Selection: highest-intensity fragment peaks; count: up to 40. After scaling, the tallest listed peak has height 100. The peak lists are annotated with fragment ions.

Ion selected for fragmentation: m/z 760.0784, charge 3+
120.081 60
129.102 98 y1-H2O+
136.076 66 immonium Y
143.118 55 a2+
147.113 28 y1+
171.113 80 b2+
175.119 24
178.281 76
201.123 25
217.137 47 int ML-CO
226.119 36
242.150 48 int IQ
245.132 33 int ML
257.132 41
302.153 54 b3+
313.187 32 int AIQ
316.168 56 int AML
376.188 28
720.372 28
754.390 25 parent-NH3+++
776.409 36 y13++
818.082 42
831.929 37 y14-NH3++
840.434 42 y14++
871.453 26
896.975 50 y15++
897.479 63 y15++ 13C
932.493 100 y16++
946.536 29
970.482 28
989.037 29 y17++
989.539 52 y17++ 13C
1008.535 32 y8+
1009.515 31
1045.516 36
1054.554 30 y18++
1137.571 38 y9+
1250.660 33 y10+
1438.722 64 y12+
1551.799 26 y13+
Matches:
1. VAMLAIQLGMLEEAEQLYKK	confident, 99%
Modifications: none
Chemical formula: C102H172N24O30S2
Monoisotopic mass: 2277.2113 Da
Precursor mass error: +0.9 ppm
Intensity explained: 71%
Backbone bonds with an ion: 11 of 19
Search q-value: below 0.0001
Neutral mass: 2277.213 Da
Stretches of unproven order: V1-A2, G9-M10, E13-K19

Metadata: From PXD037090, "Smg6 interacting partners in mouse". Source species: Mus musculus. The peptides come from proteins digested with trypsin. Spectra from LTQ Orbitrap Elite, fragmentation method HCD.